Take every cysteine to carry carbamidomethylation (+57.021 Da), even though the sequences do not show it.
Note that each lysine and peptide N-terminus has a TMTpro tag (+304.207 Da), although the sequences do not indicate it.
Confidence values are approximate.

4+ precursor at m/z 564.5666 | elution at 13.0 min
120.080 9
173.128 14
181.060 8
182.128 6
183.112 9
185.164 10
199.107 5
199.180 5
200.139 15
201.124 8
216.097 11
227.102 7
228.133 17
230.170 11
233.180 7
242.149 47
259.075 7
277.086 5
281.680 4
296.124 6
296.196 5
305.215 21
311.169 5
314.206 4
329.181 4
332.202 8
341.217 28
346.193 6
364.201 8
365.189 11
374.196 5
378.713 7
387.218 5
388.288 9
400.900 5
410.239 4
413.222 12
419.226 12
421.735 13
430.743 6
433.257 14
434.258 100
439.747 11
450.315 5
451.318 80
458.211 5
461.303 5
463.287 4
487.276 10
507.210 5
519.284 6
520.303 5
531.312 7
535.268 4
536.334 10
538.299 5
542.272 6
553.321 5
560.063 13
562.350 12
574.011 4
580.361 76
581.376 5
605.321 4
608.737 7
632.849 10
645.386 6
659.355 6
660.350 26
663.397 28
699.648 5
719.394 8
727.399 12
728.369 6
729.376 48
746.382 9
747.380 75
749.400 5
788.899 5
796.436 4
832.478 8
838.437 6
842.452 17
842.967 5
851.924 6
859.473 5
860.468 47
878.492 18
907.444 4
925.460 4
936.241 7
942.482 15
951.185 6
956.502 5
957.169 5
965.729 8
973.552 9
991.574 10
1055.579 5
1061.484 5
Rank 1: EPESILQVLSQM(+15.99)EK (0.99)
PTMs: oxidation on M12 | Elemental formula: C86[13C]14H169N19[15N]4O32S | Monoisotopic mass: 2254.2376 Da | Error: -0.1 ppm | Intensity explained: 70% | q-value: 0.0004 | Species: Homo sapiens
Annotated peaks: int SI-CO = 173.128, int SI-H2O = 183.112, int PE-CO = 199.107, int QV-CO = 200.139, int SI = 201.124, int SQ = 216.097, int PE = 227.102, int QV = 228.133, int LQ = 242.149, int M(+15.99)E-H2O = 259.075, int M(+15.99)E = 277.086, y2-H2O++ = 281.680, int SIL-H2O = 296.196, cleaved tag = 305.215, int LSQ-H2O = 311.169, int SIL = 314.206, int LSQ = 329.181, y3-CH4SO++ = 332.202, int LQV = 341.217, y3++ = 364.201, y4-H2O++ = 419.226, b1 = 434.258, y1 = 451.318, y6-H2O++ = 519.284, b2 = 531.312, precursor-H2O++++ = 560.063, y2-H2O = 562.350, y2 = 580.361, y8-H2O++ = 632.849, b3 = 660.350, y3-CH4SO = 663.397, y3 = 727.399, b4-H2O = 729.376, b4 = 747.380, a5 = 832.478, y4-NH3 = 838.437, b5-H2O = 842.452, b5 = 860.468, y5-CH4SO = 878.492, y5-NH3 = 925.460, y5 = 942.482, b6 = 973.552, y6-CH4SO = 991.574, y6 = 1055.579

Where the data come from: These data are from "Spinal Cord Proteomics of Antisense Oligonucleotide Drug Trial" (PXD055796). Derived from Homo sapiens. The sample: run type: fraction series; material: spinal cord tissue; extract: high-pH reversed-phase peptide fraction; fraction: 05. The enzyme used for digestion was trypsin. Peptides were fragmented with HCD and the spectra were recorded on Orbitrap Astral.